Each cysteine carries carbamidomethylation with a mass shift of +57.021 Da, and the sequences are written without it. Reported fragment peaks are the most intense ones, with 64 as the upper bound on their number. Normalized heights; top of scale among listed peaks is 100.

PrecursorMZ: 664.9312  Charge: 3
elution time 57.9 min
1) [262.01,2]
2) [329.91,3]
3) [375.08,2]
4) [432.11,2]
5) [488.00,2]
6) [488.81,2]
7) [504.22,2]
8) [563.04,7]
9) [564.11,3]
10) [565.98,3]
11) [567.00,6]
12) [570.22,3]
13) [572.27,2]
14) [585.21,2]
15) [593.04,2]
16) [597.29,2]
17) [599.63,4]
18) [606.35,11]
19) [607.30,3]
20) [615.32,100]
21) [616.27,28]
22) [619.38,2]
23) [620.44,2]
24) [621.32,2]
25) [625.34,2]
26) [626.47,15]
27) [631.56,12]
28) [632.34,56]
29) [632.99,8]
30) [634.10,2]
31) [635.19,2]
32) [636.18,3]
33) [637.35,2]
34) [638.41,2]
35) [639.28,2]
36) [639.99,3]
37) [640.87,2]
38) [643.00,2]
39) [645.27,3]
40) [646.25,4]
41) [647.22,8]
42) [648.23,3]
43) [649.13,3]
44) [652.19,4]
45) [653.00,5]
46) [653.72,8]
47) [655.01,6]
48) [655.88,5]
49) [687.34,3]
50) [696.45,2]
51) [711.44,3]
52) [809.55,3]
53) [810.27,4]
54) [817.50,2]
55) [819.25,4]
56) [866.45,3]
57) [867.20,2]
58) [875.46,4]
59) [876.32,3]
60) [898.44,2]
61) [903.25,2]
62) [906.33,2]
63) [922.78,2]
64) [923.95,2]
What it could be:
1. LELSEDS(+79.97)PNS(+79.97)EQELDK (confidence 98%)
Mass error: +3.4 ppm | Intensity explained: 38% | Backbone bonds with an ion: 5 of 15
Marked peaks: 615.32 -> y5-17, 616.27 -> y5-17 isotope, 653.72 -> y10^2, 819.25 -> y13^2, 711.44 -> y11^2, 570.22 -> y9^2, 687.34 -> b6, 817.50 -> b14-98^2, 262.01 -> y2

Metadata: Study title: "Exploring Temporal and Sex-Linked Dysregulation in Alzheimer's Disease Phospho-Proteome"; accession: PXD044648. Taxonomy: Mus musculus. Sample conditions: material: hippocampus; time: 9 months of age; extract: TiO2-enriched phosphopeptides. Proteolysis: trypsin. The peptide ions were fragmented by CID; the mass spectrometer was LTQ Orbitrap Elite. MS2 resolution: low (0.5 m/z tolerance).